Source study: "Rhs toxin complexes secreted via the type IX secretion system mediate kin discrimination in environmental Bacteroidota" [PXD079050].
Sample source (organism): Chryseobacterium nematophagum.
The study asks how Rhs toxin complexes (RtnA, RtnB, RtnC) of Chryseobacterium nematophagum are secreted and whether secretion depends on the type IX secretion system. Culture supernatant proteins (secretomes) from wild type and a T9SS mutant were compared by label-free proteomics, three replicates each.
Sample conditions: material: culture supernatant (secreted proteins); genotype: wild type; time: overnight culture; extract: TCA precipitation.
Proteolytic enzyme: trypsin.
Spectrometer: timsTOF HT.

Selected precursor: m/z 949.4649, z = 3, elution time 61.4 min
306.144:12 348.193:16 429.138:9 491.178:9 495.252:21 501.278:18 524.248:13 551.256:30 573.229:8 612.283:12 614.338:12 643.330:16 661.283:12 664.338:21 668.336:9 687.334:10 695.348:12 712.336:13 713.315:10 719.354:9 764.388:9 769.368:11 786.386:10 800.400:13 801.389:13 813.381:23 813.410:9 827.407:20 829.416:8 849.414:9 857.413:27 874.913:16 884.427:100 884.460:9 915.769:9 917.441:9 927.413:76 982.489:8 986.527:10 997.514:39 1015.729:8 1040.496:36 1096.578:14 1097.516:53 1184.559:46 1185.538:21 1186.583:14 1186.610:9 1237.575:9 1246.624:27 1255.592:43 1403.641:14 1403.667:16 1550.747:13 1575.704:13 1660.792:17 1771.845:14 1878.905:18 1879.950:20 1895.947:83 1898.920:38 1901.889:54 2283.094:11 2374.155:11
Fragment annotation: 551.26 [y4] | 664.34 [y5 +I] | 827.41 [y6 +Y] | 884.43 [y7 +G] | 997.51 [y8 +I] | 1096.58 [y9 +V] | 1771.85 [y15] | 800.40 [b8-H2O] | 801.39 [b8-NH3] | 491.18 [internal PDYD] | 661.28 [internal PDYDAV]
Best match: GNSYPLSVTVGNPDYDAVIGYIDFNR, probability 0.90
Theoretical neutral mass: 2845.3559 Da
Cleavages seen: 7 of 25
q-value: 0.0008
Residues the ladder does not order: G1-G11, N12-A17, D23-R26
Apparently also in the isolation window: SLFFFASGINTTSYDAR (2+, m/z 948.96): 348.19 [b3] | 524.25 [y4] | 927.41 [y8] | 1040.50 [y9] | 1097.52 [y10] | 1184.56 [y11] | 1255.59 [y12]